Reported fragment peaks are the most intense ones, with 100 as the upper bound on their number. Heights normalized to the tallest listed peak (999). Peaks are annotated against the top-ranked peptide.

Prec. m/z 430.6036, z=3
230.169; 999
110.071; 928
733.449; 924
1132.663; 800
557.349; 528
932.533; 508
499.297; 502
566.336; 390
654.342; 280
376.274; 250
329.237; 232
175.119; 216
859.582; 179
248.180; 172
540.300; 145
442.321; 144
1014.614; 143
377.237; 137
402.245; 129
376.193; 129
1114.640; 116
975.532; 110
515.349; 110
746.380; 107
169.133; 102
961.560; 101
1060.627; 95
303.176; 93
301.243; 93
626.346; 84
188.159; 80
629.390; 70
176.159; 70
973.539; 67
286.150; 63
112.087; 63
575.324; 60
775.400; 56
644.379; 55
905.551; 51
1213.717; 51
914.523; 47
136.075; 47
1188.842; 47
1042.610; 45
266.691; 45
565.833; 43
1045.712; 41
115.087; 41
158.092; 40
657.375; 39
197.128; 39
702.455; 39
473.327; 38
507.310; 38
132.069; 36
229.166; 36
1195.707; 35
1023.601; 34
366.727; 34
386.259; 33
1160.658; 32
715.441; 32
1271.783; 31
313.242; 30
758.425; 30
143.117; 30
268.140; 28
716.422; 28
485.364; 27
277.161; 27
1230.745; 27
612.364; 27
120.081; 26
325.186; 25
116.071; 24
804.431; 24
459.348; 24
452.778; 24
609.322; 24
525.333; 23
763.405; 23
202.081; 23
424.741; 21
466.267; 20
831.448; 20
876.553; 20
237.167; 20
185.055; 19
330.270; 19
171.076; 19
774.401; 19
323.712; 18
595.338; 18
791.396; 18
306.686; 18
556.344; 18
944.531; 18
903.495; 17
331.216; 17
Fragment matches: 112.087: immonium R-NH3 | 230.169: cleaved tag | 266.691: y2++ | 301.243: a1 | 323.712: y3++ | 329.237: b1 | 376.274: y1 | 424.741: y5++ | 442.321: b2 | 515.349: y2-NH3 | 557.349: b3 | 629.390: y3-NH3 | 644.379: b4 | 715.441: y4-H2O | 716.422: y4-NH3 | 733.449: y4 | 758.425: b5 | 831.448: y5-NH3 | 914.523: b6 | 944.531: y6-NH3 | 961.560: y6
Interpretation: [TMT6plex]-VLDSNRK[TMT6plex]
Confidence: 99%
Modifications: a TMT 6/10/11-plex tag on the N-terminus and a TMT 6/10/11-plex tag on K7
Molecular formula: C50[13C]8H102N14[15N]2O16
Error: +1.6 ppm
Bonds covered: 6 of 6
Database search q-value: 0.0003
Taxon: Nematostella vectensis
Precursor neutral mass: 1288.789 Da
Residues whose order the peaks leave open: none

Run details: Species sampled: Nematostella vectensis. Sample details: material: decellularized mesoglea (extracellular matrix). Digestion enzyme: trypsin. Spectrometer: Q Exactive.